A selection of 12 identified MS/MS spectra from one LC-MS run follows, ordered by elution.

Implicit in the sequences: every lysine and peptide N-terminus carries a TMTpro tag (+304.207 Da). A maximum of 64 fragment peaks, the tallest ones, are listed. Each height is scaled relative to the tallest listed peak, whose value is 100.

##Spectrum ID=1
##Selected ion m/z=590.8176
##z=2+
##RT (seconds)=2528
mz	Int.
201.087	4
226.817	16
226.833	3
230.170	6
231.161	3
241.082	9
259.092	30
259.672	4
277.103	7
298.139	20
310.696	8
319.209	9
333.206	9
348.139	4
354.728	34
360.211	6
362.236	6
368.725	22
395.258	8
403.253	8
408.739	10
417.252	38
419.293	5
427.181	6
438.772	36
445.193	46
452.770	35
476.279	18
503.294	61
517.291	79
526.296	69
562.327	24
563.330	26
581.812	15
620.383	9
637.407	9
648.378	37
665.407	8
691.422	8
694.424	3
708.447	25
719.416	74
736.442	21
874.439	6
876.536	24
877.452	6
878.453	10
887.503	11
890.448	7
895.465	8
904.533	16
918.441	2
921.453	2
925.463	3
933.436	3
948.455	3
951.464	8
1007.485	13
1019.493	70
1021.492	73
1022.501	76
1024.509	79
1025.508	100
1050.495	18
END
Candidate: RGFAPAEE (95%)
Monoisotopic mass: 1179.6209 Da | Precursor mass error: -0.2 ppm | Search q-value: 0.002 | Protein: L-glutamate gamma-semialdehyde dehydrogenase (putA, Q6MNK1) | Residues: 975-982 | Order not fixed by the main ion series: R1-F3
Marked peaks:
277.103,y2
348.139,y3
445.193,y4
665.407,b3
736.442,b4
368.725,b4++
417.252,b5++
904.533,b6
452.770,b6++
517.291,b7++
259.092,y2-H2O
427.181,y4-H2O
648.378,b3-NH3
719.416,b4-NH3
360.211,b4-NH3++
408.739,b5-NH3++
887.503,b6-NH3
637.407,a3
708.447,a4
876.536,a6
581.812,prec-H2O++
298.139,internal PAE

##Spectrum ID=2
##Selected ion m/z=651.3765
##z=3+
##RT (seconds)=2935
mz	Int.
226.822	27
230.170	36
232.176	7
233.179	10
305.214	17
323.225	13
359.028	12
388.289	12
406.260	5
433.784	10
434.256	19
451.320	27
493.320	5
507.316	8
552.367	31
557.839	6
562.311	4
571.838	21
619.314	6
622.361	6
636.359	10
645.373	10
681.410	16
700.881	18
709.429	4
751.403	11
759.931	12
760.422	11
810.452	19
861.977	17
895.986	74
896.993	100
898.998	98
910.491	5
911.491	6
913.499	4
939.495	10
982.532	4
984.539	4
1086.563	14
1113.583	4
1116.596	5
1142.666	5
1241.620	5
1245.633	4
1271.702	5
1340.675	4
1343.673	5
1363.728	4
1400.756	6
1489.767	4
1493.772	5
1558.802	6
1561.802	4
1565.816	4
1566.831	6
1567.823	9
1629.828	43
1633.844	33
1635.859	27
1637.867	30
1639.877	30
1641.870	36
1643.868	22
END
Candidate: EKFEEETK (99%)
Monoisotopic mass: 1951.1084 Da | Precursor mass error: -0.4 ppm | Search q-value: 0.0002 | Protein: Type I restriction enzyme endonuclease subunit (hsdR, Q6MH63) | Residues: 892-899 | Order not fixed by the main ion series: none
Marked peaks:
451.320,y1
552.367,y2
681.410,y3
810.452,y4
939.495,y5
1086.563,y6
759.931,y7++
434.256,b1
433.784,b2++
507.316,b3++
1142.666,b4
571.838,b4++
1271.702,b5
636.359,b5++
1400.756,b6
700.881,b6++
751.403,b7++
406.260,a1
645.373,prec-H2O+++
305.214,whole tag

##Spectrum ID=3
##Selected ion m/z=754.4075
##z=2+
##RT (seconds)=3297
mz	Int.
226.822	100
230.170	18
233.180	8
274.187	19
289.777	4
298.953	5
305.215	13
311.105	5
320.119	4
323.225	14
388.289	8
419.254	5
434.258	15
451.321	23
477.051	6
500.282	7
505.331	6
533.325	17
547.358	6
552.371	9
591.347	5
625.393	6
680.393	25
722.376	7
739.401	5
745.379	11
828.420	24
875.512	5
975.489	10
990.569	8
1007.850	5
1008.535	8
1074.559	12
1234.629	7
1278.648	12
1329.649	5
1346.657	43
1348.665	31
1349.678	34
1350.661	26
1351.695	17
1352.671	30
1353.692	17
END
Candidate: EVFPGSSPEVR (99%)
Monoisotopic mass: 1506.8003 Da | Precursor mass error: +0.1 ppm | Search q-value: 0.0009 | Protein: Putative hemagglutinin/hemolysin-related protein (Bd0209, Q6MR86) | Residues: 1291-1301 | Order not fixed by the main ion series: P4-S7, P8-E9, V10-R11
Marked peaks:
274.187,y2
500.282,y4
828.420,y8
975.489,y9
1074.559,y10
434.258,b1
533.325,b2
680.393,b3
1008.535,b7
1234.629,b9
505.331,a2
305.215,whole tag

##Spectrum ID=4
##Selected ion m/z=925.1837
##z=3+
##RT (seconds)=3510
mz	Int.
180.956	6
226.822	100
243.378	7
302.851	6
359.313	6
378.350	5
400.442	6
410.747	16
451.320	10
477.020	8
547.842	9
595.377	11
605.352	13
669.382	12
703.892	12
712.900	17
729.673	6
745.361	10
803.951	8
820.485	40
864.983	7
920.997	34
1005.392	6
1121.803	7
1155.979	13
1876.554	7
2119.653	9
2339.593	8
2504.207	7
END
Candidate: KDIEDGASVTTDLPQGSK (90%)
Monoisotopic mass: 2772.5327 Da | Precursor mass error: -1.2 ppm | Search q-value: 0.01 | Protein: Sensory/regulatory protein RpfC (Bd0596, Q6MQ84) | Residues: 119-136 | Order not fixed by the main ion series: K1-E4, G6-A7, V9-D12, P14-Q15, G16-S17
Marked peaks:
451.320,y1
595.377,y3
820.485,y5
410.747,y5++
547.842,b4++
605.352,b5++
669.382,b7++
712.900,b8++
920.997,b12++
703.892,b8-H2O++
803.951,b10-H2O++

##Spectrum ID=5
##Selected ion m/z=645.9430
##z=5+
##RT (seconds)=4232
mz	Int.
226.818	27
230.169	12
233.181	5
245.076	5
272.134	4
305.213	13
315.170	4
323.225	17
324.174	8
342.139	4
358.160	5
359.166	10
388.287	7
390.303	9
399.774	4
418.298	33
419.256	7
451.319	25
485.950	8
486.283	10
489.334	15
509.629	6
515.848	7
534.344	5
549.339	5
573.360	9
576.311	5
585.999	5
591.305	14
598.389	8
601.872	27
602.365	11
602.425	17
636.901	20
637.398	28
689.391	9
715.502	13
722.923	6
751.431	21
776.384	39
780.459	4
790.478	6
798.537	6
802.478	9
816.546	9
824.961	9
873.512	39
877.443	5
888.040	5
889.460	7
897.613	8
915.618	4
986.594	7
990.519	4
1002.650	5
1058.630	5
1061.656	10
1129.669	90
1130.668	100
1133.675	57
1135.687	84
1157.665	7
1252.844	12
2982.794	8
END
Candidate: NGDGQITTEDELFGNQGDKFK (99%)
Monoisotopic mass: 3224.6771 Da | Precursor mass error: +0.5 ppm | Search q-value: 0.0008 | Protein: EF-hand domain-containing protein (Bd2723, Q6MJP7) | Residues: 263-283 | Order not fixed by the main ion series: G2-D3, G4-Q5, T8-L12, N15-Q16
Marked peaks:
451.319,y1
598.389,y2
515.848,y3++
573.360,y4++
601.872,y5++
722.923,y7++
751.431,y8++
824.961,y9++
419.256,b1
591.305,b3
776.384,b5
889.460,b6
990.519,b7
305.213,whole tag
Probable co-eluting peptide: IAILTVSNR/2 at m/z 645.91, with b2 489.334, y5 576.311, y6 689.391, b4 715.502, y7 802.478, b5 816.546, y8 873.512, b6 915.618, b7 1002.650

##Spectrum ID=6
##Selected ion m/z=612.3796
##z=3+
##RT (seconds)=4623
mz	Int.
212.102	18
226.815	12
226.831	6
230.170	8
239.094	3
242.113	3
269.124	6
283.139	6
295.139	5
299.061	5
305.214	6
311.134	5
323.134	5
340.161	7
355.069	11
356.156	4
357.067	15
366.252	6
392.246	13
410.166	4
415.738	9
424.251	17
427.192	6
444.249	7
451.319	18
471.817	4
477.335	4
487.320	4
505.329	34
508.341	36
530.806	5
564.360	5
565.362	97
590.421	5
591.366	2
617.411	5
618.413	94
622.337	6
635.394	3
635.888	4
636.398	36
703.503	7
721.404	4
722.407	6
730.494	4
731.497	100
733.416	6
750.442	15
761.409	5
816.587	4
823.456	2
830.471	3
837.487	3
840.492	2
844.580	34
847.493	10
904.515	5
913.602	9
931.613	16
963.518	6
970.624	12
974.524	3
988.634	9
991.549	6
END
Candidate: SILLLSGPNAGGK (99%)
Monoisotopic mass: 1834.1173 Da | Precursor mass error: -0.2 ppm | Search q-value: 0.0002 | Protein: Endonuclease MutS2 (mutS2, A0A150WF87) | Residues: 323-335 | Order not fixed by the main ion series: none
Marked peaks:
451.319,y1
508.341,y2
565.362,y3
636.398,y4
750.442,y5
847.493,y6
424.251,y6++
904.515,y7
991.549,y8
392.246,b1
505.329,b2
618.413,b3
731.497,b4
844.580,b5
931.613,b6
988.634,b7
733.416,y5-NH3
830.471,y6-NH3
415.738,y6-NH3++
444.249,y7-NH3++
974.524,y8-NH3
487.320,b2-H2O
913.602,b6-H2O
970.624,b7-H2O
477.335,a2
590.421,a3
703.503,a4
816.587,a5
212.102,internal PN
242.113,internal SGP
269.124,internal GPN
283.139,internal PNA
340.161,internal GPNA
356.156,internal SGPN
305.214,whole tag

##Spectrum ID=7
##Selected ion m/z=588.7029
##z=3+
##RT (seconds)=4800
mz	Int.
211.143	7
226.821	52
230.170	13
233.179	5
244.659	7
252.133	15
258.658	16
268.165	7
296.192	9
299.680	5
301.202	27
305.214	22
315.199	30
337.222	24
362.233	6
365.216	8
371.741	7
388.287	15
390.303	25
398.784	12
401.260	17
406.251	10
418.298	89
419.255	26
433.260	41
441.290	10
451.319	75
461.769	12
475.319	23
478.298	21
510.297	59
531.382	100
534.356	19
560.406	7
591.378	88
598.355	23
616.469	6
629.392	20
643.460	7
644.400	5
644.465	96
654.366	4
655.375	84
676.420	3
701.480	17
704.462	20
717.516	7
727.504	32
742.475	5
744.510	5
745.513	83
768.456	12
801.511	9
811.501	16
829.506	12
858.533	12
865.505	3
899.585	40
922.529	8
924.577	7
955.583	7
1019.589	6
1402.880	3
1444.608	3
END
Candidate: IILTPGPLGM[Oxidation]K (99%)
Monoisotopic mass: 1763.0876 Da | Precursor mass error: -0.4 ppm | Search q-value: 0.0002 | Protein: cysteine synthase (Bd1710, Q6MMC6) | Residues: 113-123 | Order not fixed by the main ion series: none
Marked peaks:
451.319,y1
598.355,y2
299.680,y2++
655.375,y3
768.456,y4
865.505,y5
433.260,y5++
922.529,y6
461.769,y6++
1019.589,y7
510.297,y7++
418.298,b1
531.382,b2
644.465,b3
745.513,b4
899.585,b6
534.356,y2-CH4SO
591.378,y3-CH4SO
704.462,y4-CH4SO
801.511,y5-CH4SO
401.260,y5-CH4SO++
858.533,y6-CH4SO
955.583,y7-CH4SO
478.298,y7-CH4SO++
727.504,b4-H2O
390.303,a1
616.469,a3
717.516,a4
211.143,internal PL
252.133,internal PGP
268.165,internal GPL
365.216,internal PGPL
305.214,whole tag

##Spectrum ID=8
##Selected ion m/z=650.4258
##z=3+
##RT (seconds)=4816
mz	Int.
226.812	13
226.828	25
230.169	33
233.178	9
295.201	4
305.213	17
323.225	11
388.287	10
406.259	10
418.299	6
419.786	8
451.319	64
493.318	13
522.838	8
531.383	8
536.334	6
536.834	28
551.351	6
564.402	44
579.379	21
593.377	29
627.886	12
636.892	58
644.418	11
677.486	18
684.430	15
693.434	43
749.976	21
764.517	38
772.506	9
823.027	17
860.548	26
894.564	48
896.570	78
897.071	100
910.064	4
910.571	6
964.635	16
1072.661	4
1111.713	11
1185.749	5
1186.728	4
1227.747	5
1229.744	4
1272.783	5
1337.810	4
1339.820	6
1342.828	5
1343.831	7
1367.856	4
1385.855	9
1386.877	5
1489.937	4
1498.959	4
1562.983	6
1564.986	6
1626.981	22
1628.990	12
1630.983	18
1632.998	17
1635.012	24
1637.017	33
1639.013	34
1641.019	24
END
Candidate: TKFSLSLLK (99%)
Monoisotopic mass: 1948.2543 Da | Precursor mass error: +0.7 ppm | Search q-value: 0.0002 | Protein: Uncharacterized protein (Bd3355, Q6MI24) | Residues: 348-356 | Order not fixed by the main ion series: none
Marked peaks:
451.319,y1
564.402,y2
677.486,y3
764.517,y4
964.635,y6
772.506,y8++
406.259,b1
419.786,b2++
493.318,b3++
1072.661,b4
536.834,b4++
1185.749,b5
593.377,b5++
1272.783,b6
636.892,b6++
1385.855,b7
693.434,b7++
749.976,b8++
627.886,b6-H2O++
1367.856,b7-H2O
684.430,b7-H2O++
644.418,prec-H2O+++
305.213,whole tag

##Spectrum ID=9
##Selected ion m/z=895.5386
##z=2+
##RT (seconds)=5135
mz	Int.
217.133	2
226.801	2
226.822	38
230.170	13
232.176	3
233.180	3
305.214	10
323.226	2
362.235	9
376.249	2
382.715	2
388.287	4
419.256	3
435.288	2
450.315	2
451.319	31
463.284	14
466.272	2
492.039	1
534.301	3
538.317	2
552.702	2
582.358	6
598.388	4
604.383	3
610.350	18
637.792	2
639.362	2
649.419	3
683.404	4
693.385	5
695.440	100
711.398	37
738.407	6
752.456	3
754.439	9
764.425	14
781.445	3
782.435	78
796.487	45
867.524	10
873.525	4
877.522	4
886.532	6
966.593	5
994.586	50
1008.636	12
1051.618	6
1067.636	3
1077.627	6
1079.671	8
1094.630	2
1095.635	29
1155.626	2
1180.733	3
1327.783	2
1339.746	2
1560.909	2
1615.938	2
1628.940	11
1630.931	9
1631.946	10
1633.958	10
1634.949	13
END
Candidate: GTFTALVTPFK (99%)
Monoisotopic mass: 1789.0635 Da | Precursor mass error: -0.5 ppm | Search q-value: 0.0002 | Protein: 4-hydroxy-tetrahydrodipicolinate synthase (dapA, Q6MRM9) | Residues: 6-16 | Order not fixed by the main ion series: L6-V7
Marked peaks:
451.319,y1
598.388,y2
695.440,y3
796.487,y4
1008.636,y6
1079.671,y7
1180.733,y8
1327.783,y9
362.235,b1
463.284,b2
610.350,b3
711.398,b4
782.435,b5
994.586,b7
1095.635,b8
1339.746,b10
693.385,b4-H2O
764.425,b5-H2O
1077.627,b8-H2O
435.288,a2
582.358,a3
683.404,a4
754.439,a5
966.593,a7
1067.636,a8
886.532,prec-H2O++
305.214,whole tag

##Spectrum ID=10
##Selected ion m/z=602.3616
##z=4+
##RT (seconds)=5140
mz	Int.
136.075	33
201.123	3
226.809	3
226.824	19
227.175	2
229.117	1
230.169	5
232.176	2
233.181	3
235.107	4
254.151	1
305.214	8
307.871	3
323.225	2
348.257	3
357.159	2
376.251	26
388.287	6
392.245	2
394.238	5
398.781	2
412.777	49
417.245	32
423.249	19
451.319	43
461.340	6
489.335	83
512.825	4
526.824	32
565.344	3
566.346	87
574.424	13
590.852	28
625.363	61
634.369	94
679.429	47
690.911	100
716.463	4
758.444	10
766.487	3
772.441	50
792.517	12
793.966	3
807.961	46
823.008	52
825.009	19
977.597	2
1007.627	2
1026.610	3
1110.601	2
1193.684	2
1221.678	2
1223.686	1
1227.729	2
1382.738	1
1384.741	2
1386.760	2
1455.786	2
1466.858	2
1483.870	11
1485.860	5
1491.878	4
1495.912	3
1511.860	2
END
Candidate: SKPMQSLYALLDK (99%)
Monoisotopic mass: 2405.4174 Da | Precursor mass error: -0.0 ppm | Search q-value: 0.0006 | Protein: Nitrogen fixation specific regulatory protein NifA (nifA, Q6MRD2) | Residues: 222-234 | Order not fixed by the main ion series: P3-M4
Marked peaks:
451.319,y1
566.346,y2
679.429,y3
792.517,y4
1026.610,y6
392.245,b1
412.777,b2++
526.824,b4++
590.852,b5++
634.369,b6++
690.911,b7++
772.441,b8++
807.961,b9++
625.363,b6-H2O++
201.123,internal SL
227.175,internal LL
229.117,internal LD
235.107,internal YA
357.159,internal PMQ
136.075,immonium Y
305.214,whole tag

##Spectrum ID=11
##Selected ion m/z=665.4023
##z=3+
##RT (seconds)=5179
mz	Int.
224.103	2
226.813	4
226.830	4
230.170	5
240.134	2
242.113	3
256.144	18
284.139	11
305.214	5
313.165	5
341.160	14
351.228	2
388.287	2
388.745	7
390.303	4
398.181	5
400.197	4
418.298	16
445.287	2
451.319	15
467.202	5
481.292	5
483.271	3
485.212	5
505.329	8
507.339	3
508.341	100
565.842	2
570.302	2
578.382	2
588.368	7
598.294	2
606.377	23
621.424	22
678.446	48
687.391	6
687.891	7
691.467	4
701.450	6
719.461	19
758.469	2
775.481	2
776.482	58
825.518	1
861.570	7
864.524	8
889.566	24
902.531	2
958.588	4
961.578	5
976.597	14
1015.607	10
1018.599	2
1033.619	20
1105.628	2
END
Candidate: LSTIGISGPWGIGK (99%)
Monoisotopic mass: 1993.1857 Da | Precursor mass error: -0.3 ppm | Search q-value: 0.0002 | Protein: KAP NTPase domain-containing protein (Bd0194, Q6MR98) | Residues: 167-180 | Order not fixed by the main ion series: none
Marked peaks:
451.319,y1
508.341,y2
621.424,y3
678.446,y4
864.524,y5
961.578,y6
481.292,y6++
1018.599,y7
1105.628,y8
418.298,b1
505.329,b2
606.377,b3
719.461,b4
776.482,b5
889.566,b6
976.597,b7
1033.619,b8
588.368,b3-H2O
701.450,b4-H2O
758.469,b5-H2O
958.588,b7-H2O
1015.607,b8-H2O
390.303,a1
578.382,a3
691.467,a4
861.570,a6
224.103,internal SGP-H2O
242.113,internal SGP
256.144,internal PW-CO
284.139,internal PW
341.160,internal GPW
398.181,internal GPWG
305.214,whole tag

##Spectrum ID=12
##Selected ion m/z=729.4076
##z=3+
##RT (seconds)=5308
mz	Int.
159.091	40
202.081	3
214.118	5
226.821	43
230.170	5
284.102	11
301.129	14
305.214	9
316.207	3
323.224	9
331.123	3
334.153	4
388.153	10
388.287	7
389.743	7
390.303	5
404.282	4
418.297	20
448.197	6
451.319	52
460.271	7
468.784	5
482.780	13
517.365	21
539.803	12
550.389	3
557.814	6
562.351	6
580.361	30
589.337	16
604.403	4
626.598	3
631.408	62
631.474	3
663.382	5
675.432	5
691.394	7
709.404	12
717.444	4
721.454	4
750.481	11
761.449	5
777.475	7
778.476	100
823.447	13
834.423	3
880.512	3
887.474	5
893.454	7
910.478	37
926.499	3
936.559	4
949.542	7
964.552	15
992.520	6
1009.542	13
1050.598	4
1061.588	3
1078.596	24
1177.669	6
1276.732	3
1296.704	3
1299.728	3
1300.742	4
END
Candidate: IVNFWNVVSNEEK (99%)
Monoisotopic mass: 2185.2028 Da | Precursor mass error: -0.9 ppm | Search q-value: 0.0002 | Protein: Similar to transcriptional regulator (MarR family) (Bd3057, Q6MIU1) | Residues: 141-153 | Order not fixed by the main ion series: none
Marked peaks:
451.319,y1
580.361,y2
709.404,y3
823.447,y4
910.478,y5
1009.542,y6
418.297,b1
517.365,b2
631.408,b3
778.476,b4
964.552,b5
1078.596,b6
1177.669,b7
1276.732,b8
562.351,y2-H2O
691.394,y3-H2O
893.454,y5-NH3
992.520,y6-NH3
761.449,b4-NH3
390.303,a1
750.481,a4
936.559,a5
1050.598,a6
202.081,internal SN
214.118,internal VN
301.129,internal WN
331.123,internal SNE
334.153,internal FW
448.197,internal NFW
159.091,immonium W
305.214,whole tag

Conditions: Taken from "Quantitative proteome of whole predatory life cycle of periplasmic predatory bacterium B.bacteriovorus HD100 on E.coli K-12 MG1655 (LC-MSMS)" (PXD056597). In terms of species, the sample is from Bdellovibrio bacteriovorus HD100. Sample conditions: strain: HD100 and K-12 MG1655; material: cell pellet; genotype: wild type; medium: Ca/HEPES buffer. Enzymatic digestion was performed using trypsin. Instrument for these spectra: Orbitrap Fusion Lumos.